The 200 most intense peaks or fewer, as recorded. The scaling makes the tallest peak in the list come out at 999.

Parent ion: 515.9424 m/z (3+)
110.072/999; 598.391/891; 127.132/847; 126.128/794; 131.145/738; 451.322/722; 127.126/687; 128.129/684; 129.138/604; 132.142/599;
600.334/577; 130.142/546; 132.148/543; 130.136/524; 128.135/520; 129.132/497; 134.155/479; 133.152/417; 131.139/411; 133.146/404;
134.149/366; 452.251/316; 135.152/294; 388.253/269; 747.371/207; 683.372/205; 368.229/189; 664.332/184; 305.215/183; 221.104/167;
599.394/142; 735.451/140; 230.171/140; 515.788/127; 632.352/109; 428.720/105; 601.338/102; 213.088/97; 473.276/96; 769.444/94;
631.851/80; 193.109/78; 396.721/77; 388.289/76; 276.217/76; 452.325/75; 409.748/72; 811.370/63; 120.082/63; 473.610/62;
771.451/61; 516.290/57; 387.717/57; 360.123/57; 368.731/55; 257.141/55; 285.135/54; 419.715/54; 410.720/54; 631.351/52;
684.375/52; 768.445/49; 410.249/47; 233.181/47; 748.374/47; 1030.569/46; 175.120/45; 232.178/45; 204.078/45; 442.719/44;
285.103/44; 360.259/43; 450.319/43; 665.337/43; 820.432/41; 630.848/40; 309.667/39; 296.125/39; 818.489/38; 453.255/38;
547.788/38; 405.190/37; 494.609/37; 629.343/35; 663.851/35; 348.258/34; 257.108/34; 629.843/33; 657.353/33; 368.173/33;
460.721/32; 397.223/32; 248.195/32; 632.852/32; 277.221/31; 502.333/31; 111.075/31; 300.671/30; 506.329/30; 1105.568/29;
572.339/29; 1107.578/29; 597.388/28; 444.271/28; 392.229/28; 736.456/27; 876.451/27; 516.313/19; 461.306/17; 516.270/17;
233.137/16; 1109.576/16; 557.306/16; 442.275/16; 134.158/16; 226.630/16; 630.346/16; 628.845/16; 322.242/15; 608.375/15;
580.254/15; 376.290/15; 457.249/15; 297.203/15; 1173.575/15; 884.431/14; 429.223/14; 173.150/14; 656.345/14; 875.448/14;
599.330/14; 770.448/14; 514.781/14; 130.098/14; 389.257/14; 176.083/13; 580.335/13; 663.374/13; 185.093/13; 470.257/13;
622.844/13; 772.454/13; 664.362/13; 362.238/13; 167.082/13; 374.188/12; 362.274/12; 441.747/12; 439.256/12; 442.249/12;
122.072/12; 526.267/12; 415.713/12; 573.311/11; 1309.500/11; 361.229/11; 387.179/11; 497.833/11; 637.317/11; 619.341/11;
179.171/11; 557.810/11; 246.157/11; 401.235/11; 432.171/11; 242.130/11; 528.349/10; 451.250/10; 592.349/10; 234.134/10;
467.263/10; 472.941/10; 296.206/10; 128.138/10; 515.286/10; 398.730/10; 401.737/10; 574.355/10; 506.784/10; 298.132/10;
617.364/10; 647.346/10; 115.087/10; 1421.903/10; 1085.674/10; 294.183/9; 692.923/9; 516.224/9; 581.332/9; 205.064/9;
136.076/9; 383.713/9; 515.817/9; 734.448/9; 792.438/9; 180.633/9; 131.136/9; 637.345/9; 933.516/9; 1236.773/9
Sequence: [+304.2071]-M[+15.9949]PDM[+15.9949]HFK[+304.2071]
Confidence in the match: firm, 98%
Modified residues: a TMTpro tag on the N-terminus, oxidation on M1, oxidation on M4 and a TMTpro tag on K7 | Calculated mass: 1544.7977 Da | Share of listed intensity explained: 79% | Backbone bonds with an ion: 5 of 6 | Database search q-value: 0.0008 | Source protein: AHNAK nucleoprotein (Ahnak, E9Q616) | Neutral mass: 1544.805 Da | Residues whose order the peaks leave open: P2-D3
What each peak is: {"110.072": "imm(H)", "111.075": "imm(H) iso1", "120.082": "imm(F)", "126.128": "reporter ion", "127.126": "reporter ion", "127.132": "reporter ion", "128.129": "reporter ion", "128.135": "reporter ion", "128.138": "reporter ion", "129.132": "reporter ion", "129.138": "reporter ion", "130.136": "reporter ion", "130.142": "reporter ion", "131.136": "reporter ion", "131.139": "reporter ion", "131.145": "reporter ion", "132.142": "reporter ion", "132.148": "reporter ion", "133.146": "reporter ion", "133.152": "reporter ion", "134.149": "reporter ion", "134.155": "reporter ion", "134.158": "reporter ion", "135.152": "reporter ion", "185.093": "internal PD-CO", "213.088": "internal PD", "257.108": "internal M[+15.9949]H-CO", "257.141": "internal HF-CO", "285.103": "internal M[+15.9949]H", "285.135": "internal HF", "305.215": "intact tag", "360.123": "internal PDM[+15.9949]", "368.229": "y(3)^2", "368.731": "y(3)^2 iso1", "409.748": "y(4)-CH4SO^2", "410.249": "y(4)-CH4SO^2 iso1", "432.171": "internal M[+15.9949]HF", "441.747": "y(4)^2", "442.249": "y(4)^2 iso1", "451.322": "y(1)", "452.251": "b(1)", "452.325": "y(1) iso1", "453.255": "b(1) iso1", "494.609": "parent-CH4SO^3", "515.788": "y(6)-CH4SO^2", "547.788": "y(6)^2", "598.391": "y(2)", "599.394": "y(2) iso1", "600.334": "b(3)-CH4SO", "601.338": "b(3)-CH4SO iso1", "664.332": "b(3)", "665.337": "b(3) iso1", "735.451": "y(3)", "736.456": "y(3) iso1", "747.371": "b(4)-CH4SO", "748.374": "b(4)-CH4SO iso1", "811.370": "b(4)", "818.489": "y(4)-CH4SO", "884.431": "b(5)-CH4SO", "933.516": "y(5)-CH4SO", "1030.569": "y(6)-CH4SO"}

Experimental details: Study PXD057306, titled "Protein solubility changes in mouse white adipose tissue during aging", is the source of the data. The analysed material came from Mus musculus. The study examines how protein solubility (the insoluble proteome) changes in mouse white adipose tissue with aging. Soluble and insoluble tissue fractions were labeled with 18-plex TMT, pooled into one mix, and analyzed as a series of basic pH reverse phase fractions. Conditions of this sample: run type: fraction series; material: white adipose tissue; fraction: basic pH reverse phase fraction 34. Cleaved with trypsin. Instrument: Q Exactive HF (fragmentation by HCD).